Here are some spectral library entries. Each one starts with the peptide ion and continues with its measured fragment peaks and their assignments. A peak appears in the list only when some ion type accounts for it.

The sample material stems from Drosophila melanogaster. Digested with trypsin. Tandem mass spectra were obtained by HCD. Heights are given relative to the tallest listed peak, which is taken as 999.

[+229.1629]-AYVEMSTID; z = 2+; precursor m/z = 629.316
BEGIN PEAKS
1. 102.06 = 92 "Imm-E"
2. 104.05 = 169 "Imm-M"
3. 136.08 = 490 "Imm-Y"
4. 230.17 = 769 "whole tag"
5. 273.21 = 172 "a1+"
6. 301.21 = 435 "b1+"
7. 464.27 = 751 "b2+"
8. 535.34 = 124 "a3+"
9. 563.34 = 327 "b3+"
10. 664.39 = 205 "a4+"
11. 692.38 = 999 "b4+"
12. 910.46 = 129 "b6+"
END PEAKS
Match probability: 95%

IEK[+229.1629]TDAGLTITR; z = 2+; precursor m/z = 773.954
BEGIN PEAKS
1. 112.09 = 65 "Imm-R-NH3"
2. 158.09 = 83 "y1-NH3+"
3. 175.12 = 468 "y1+"
4. 215.14 = 73 "a2+"
5. 230.17 = 954 "whole tag"
6. 259.14 = 152 "y2-NH3+"
7. 276.17 = 77 "y2+"
8. 490.30 = 60 "y4+"
9. 570.83 = 147 "b9-H2O++"
10. 600.39 = 143 "b3+"
11. 660.41 = 89 "y6+"
12. 731.44 = 999 "y7+"
13. 764.95 = 111 "precursor-H2O++"
14. 816.47 = 335 "b5+"
15. 846.47 = 146 "y8+"
16. 887.51 = 58 "b6+"
17. 944.53 = 101 "b7+"
18. 947.52 = 228 "y9+"
19. 1029.62 = 69 "a8+"
20. 1057.61 = 112 "b8+"
21. 1158.66 = 64 "b9+"
END PEAKS
Match probability: 99%

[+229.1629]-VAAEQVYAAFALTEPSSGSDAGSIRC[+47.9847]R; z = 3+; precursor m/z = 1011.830
BEGIN PEAKS
1. 120.08 = 338 "Imm-F"
2. 136.08 = 956 "Imm-Y"
3. 158.09 = 45 "y1-NH3+"
4. 167.08 = 51 "internal PS-H2O"
5. 175.12 = 325 "y1+"
6. 185.09 = 46 "internal PS"
7. 191.12 = 58 "internal AF-CO"
8. 197.13 = 80 "internal LT-H2O"
9. 215.14 = 55 "internal LT"
10. 219.11 = 102 "internal AF"
11. 230.17 = 244 "whole tag"
12. 235.11 = 93 "internal YA"
13. 290.15 = 50 "internal AAF"
14. 301.24 = 60 "a1+"
15. 306.15 = 75 "internal YAA"
16. 326.11 = 119 "y2+"
17. 329.24 = 57 "b1+"
18. 400.28 = 69 "b2+"
19. 414.25 = 549 "internal GSIR"
20. 465.19 = 75 "y3-NH3+"
21. 471.31 = 124 "b3+"
22. 482.21 = 81 "y3+"
23. 595.30 = 50 "y4+"
24. 600.36 = 236 "b4+"
25. 670.80 = 61 "y13++"
26. 682.33 = 48 "y5+"
27. 700.42 = 82 "a5+"
28. 722.33 = 85 "y6-NH3+"
29. 728.42 = 861 "b5+"
30. 739.36 = 120 "y6+"
31. 793.37 = 100 "y7-NH3+"
32. 799.49 = 55 "a6+"
33. 810.39 = 456 "y7+"
34. 810.46 = 52 "b6-NH3+"
35. 827.49 = 999 "b6+"
36. 925.42 = 96 "y8+"
37. 990.55 = 205 "b7+"
38. 1061.59 = 289 "b8+"
39. 1069.47 = 83 "y10+"
40. 1132.62 = 249 "b9+"
41. 1156.50 = 73 "y11+"
42. 1243.53 = 85 "y12+"
43. 1323.57 = 73 "y13-NH3+"
44. 1340.59 = 385 "y13+"
45. 1350.73 = 55 "b11+"
46. 1570.68 = 85 "y15+"
END PEAKS
Match probability: 90%

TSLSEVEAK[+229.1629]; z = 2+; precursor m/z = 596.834
BEGIN PEAKS
1. 161.09 = 209 "a2+"
2. 171.08 = 219 "b2-H2O+"
3. 189.09 = 334 "b2+"
4. 230.17 = 616 "whole tag"
5. 284.16 = 219 "b3-H2O+"
6. 371.19 = 93 "b4-H2O+"
7. 376.28 = 609 "y1+"
8. 447.31 = 999 "y2+"
9. 558.35 = 134 "y3-H2O+"
10. 576.36 = 659 "y3+"
11. 675.43 = 438 "y4+"
12. 804.47 = 144 "y5+"
13. 891.50 = 280 "y6+"
END PEAKS
Match probability: 99%